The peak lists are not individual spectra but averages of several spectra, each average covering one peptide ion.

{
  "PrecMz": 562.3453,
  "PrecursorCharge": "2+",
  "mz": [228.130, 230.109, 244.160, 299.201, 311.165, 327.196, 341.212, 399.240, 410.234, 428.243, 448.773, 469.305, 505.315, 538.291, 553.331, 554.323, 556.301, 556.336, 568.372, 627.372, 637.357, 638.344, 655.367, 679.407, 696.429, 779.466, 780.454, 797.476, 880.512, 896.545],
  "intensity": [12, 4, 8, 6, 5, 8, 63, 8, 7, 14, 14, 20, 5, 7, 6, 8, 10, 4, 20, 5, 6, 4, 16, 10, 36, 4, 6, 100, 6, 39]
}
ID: GGIVTQVKPPK - 0.99
Modified residues: none
Formula: C51H90N14O14
Monoisotopic mass: 1122.6761 Da
Backbone bonds with an ion: 8 of 10
Fragment assignments: 228.130 -> b3 | 230.109 -> internal TQ | 244.160 -> y2 | 299.201 -> a4 | 327.196 -> b4 | 341.212 -> y3 | 399.240 -> y7(2+) | 410.234 -> b5-H2O | 428.243 -> b5 | 448.773 -> y8(2+) | 469.305 -> y4 | 505.315 -> y9(2+) | 538.291 -> b6-H2O | 553.331 -> parent-H2O(2+) | 556.301 -> b6 | 568.372 -> y5 | 627.372 -> a7 | 637.357 -> b7-H2O | 638.344 -> b7-NH3 | 655.367 -> b7 | 679.407 -> y6-NH3 | 696.429 -> y6 | 779.466 -> y7-H2O | 780.454 -> y7-NH3 | 797.476 -> y7 | 880.512 -> b9 | 896.545 -> y8

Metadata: The material is from Zea mays. Fragmentation used: CID.